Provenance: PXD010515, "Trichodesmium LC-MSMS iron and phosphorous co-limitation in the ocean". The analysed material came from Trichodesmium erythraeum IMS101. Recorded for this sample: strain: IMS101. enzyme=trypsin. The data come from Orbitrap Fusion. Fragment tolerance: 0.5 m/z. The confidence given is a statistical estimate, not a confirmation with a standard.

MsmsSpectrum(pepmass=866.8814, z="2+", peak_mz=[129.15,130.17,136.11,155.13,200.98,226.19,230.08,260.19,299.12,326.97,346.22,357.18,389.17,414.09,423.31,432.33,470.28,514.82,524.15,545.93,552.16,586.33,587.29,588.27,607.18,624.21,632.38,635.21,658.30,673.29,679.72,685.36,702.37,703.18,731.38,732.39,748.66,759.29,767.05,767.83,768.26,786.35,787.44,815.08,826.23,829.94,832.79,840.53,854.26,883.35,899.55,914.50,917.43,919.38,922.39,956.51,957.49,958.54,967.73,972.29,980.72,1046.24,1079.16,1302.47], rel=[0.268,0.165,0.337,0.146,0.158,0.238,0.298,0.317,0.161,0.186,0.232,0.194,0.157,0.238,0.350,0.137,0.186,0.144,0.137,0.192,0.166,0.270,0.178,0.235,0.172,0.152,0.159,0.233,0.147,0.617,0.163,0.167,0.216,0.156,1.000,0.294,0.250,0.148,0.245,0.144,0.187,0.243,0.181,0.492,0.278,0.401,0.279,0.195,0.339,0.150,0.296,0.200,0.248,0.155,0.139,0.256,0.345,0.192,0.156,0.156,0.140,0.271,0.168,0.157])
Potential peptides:
#1 DNNSNNC[Carbamidomethyl]QISYYLK [99%]
Mods: carbamidomethylation on C7; Elemental formula: C72H109N21O27S; Monoisotopic mass: 1731.7522 Da; Matched intensity: 22%; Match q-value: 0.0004; Protein match: Peptidase M61 (Tery_1038, Q117B4); Observed mass: 1731.748 Da; Stretches of unproven order: D1-N2, N3-S4, N5-C7, L13-K14
Annotated peaks:
mz,ion
673.29,y5
423.31,y3
136.11,imm. Y
260.19,y2
230.08,b2
586.33,y4
129.15,y1-H2O
786.35,y6
414.09,b4-NH3
914.50,y7
1302.47,y10